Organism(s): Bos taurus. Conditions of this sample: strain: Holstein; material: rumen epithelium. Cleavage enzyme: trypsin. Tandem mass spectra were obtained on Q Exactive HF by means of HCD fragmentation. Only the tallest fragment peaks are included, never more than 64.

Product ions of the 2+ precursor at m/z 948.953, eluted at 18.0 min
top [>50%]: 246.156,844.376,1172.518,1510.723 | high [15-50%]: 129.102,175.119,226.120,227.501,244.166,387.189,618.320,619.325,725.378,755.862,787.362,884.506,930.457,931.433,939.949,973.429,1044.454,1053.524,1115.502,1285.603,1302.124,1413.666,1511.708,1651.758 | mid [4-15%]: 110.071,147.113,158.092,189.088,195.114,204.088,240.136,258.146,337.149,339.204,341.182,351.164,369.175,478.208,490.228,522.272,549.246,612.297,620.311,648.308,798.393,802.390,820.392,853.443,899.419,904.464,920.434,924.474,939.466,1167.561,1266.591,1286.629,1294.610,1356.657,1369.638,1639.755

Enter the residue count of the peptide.
It contains 19 residues.

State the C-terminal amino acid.
R (arginine).

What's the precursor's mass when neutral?
1895.891 Da, the result of (m/z minus 1.00728) times 2.

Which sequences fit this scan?
1. KEEPGALGAAEGPAEEDAR (0.99)

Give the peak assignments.
175.119 y1
246.156 y2
490.228 y4
787.362 y7
844.376 y8
973.429 y9
1044.454 y10
1115.502 y11
1172.518 y12
1285.603 y13
1356.657 y14
1413.666 y15
1510.723 y16
755.862 y16^2
1639.755 y17
820.392 y17^2
258.146 b2
387.189 b3
612.297 b6
725.378 b7
853.443 b9
924.474 b10
1053.524 b11
1651.758 b17
158.092 y1-17
478.208 y9-18^2
549.246 y11-18^2
240.136 b2-18
369.175 b3-18
939.949 parent-18^2
226.120 internal-PGA
339.204 internal-PGAL

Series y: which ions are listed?
y1, y2, y4, y7, y8, y9, y10, y11, y12, y13, y14, y15, y16 and y17.